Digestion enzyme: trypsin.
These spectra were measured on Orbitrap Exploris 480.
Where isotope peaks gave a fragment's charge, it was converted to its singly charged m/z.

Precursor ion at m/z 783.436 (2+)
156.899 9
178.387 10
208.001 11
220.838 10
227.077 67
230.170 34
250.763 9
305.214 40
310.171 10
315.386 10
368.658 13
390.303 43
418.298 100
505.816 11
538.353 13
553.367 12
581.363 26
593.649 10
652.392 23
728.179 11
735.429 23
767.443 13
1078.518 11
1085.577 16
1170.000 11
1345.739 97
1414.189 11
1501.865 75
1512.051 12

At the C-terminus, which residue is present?
Lysine (K).

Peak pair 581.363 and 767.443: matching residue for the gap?
A gap of 186.080 fits tryptophan (W), residue mass 186.079.

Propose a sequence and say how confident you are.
{"(tmtpro)-IYWM(ox)NSK(tmtpro)": "98%"}

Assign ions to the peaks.
305.214  intact tag
390.303  a1
418.298  b1
538.353  y2
553.367  a2
581.363  b2
652.392  y3
735.429  y4-64
767.443  b3

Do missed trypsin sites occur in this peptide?
None.

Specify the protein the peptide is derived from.
Neural cell adhesion molecule L1 (L1cam, Q05695), residues 168 to 174; the same sequence is also encoded elsewhere (other genes: 1).

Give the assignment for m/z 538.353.
The ion y2 gives the peak at m/z 538.353; it corresponds to the last 2 residues (SK), charge 1+.